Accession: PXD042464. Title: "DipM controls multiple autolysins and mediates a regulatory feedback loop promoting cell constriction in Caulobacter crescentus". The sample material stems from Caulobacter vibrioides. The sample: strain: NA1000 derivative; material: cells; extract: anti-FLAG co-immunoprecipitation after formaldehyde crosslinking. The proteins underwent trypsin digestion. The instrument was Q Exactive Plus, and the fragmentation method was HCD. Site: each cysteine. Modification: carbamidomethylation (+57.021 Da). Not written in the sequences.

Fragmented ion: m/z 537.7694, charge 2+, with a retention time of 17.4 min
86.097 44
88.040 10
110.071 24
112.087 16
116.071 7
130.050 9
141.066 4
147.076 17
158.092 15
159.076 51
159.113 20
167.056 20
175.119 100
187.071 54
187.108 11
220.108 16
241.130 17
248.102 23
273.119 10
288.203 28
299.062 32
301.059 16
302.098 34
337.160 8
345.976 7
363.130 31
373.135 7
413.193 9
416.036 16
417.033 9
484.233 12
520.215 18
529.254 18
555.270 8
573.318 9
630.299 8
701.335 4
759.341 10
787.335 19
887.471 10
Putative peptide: REWGEEIR
Match probability: 0.90
Also possible: n/a
Modified residues: none
Chemical formula: C46H71N15O15
Calculated monoisotopic mass: 1073.5254 Da
Error: -1.1 ppm
Cleavages seen: 3 of 7
Source protein: 3-polyprenyl-4-hydroxybenzoate decarboxylase (CCNA_00315, A0A0H3C3A6)
Residues: 475-482
Matched peaks: imm. L/I = 86.097; imm. R-NH3 = 112.087; y1-NH3 = 158.092; y1 = 175.119; y2 = 288.203; b4 = 529.254; a6 = 759.341; b6 = 787.335